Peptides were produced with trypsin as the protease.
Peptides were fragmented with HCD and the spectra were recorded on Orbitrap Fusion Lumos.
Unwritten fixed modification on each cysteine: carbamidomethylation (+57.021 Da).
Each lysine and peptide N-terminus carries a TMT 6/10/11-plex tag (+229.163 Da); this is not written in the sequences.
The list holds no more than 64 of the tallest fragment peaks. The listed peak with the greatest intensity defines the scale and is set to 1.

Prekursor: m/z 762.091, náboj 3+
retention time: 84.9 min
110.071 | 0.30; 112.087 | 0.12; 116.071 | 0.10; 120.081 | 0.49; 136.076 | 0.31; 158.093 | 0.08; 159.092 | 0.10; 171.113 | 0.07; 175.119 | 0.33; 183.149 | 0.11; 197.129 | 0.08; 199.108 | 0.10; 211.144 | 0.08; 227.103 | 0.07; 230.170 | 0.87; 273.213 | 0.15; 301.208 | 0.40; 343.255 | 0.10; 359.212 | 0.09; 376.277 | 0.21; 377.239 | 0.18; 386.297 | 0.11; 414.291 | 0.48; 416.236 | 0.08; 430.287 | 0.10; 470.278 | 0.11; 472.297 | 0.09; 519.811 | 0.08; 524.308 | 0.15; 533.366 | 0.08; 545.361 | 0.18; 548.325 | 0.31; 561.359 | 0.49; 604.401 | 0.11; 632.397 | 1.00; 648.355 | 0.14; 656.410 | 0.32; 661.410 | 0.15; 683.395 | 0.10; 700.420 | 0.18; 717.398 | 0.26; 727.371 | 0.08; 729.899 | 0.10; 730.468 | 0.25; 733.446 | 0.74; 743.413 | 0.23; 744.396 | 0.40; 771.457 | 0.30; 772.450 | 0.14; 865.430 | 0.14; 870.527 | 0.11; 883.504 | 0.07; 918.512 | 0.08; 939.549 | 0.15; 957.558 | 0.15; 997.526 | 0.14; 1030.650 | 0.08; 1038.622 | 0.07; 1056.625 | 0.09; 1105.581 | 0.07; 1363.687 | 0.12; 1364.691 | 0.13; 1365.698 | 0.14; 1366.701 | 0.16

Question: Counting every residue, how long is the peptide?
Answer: It has 18 residues.

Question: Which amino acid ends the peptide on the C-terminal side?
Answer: The residue is lysine (K).

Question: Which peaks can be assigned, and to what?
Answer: {"376.277": "y1+", "548.325": "y3+", "661.410": "y4+", "918.512": "y6+", "430.287": "b2+", "700.420": "b6+", "771.457": "b7+", "870.527": "b8+", "957.558": "b9+", "1056.625": "b10+", "939.549": "b9-H2O+", "1038.622": "b10-H2O+", "120.081": "Imm-F", "136.076": "Imm-Y", "230.170": "cleaved tag", "772.450": "b7+ iso1"}

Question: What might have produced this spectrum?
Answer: TVVGGGAVSVFYEQLGDK (0.99)

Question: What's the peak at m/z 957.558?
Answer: You are looking at b9+ at m/z 957.558, which corresponds to the first 9 residues (TVVGGGAVS), charge 1+.